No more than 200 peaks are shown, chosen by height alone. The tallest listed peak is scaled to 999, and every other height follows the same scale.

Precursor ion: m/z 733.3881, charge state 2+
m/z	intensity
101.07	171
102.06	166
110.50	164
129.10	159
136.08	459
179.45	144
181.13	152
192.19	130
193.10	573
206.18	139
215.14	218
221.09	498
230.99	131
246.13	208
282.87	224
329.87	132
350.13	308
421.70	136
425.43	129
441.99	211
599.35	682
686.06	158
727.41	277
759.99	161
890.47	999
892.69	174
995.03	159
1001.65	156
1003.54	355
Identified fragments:
* 101.07 = imm. Q
* 102.06 = imm. E
* 136.08 = imm. Y
* 193.10 = a2
* 221.09 = b2
* 350.13 = b3
* 599.35 = y5
* 727.41 = y6
* 890.47 = y7
Proposed peptides:
#1 GYELLYQPEVVR | 0.99
Modifications: none
Formula: C68H104N16O20
Cleavages seen: 5 of 11
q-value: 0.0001
From protein: Catenin delta 1 (CTNND1, A0A671YTA6)
Protein positions: 596-607
Organism: Sparus aurata
Order not fixed by the main ion series: G1-Y2, P8-R12

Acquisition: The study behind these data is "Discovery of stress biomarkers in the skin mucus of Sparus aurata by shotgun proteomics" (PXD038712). The analysed material came from Sparus aurata. The sample: material: skin mucus; treatment: hypoxia. Protein cleavage by trypsin. Measurements were performed with Q Exactive as the instrument.